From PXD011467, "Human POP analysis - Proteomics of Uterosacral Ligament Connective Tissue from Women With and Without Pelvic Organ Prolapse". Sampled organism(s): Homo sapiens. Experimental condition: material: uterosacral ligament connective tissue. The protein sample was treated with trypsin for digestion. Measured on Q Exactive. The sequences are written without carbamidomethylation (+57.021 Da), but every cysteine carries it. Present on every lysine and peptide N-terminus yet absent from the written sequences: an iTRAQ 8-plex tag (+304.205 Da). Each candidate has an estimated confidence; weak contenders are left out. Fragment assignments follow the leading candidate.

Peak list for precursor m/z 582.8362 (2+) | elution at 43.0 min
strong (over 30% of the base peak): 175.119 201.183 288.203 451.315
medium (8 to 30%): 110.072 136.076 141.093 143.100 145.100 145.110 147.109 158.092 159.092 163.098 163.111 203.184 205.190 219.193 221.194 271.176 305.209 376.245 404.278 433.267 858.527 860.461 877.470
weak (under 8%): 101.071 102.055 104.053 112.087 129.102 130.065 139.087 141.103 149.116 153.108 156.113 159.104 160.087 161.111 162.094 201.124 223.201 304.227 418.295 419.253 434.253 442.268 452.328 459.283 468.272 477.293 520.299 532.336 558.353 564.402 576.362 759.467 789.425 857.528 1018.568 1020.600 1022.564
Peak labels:
* 175.119 = y1
* 288.203 = y2
* 789.425 = y6
* 376.245 = b1
* 477.293 = b2
* 576.362 = b3
* 877.470 = b5
* 158.092 = y1-NH3
* 271.176 = y2-NH3
* 459.283 = b2-H2O
* 558.353 = b3-H2O
* 112.087 = immonium R-NH3
* 159.092 = immonium W
* 305.209 = cleaved tag
Leading candidate: ATVWDLR
Probability: 90%
Other contenders: none in contention
Modified residues: only the fixed ones; Chemical formula: C46[13C]7H85N14[15N]O14; Mass error: -2.3 ppm; Intensity explained: 35%; Taxon: Homo sapiens; Observed mass: 1163.658 Da; Residues whose order the peaks leave open: W4-D5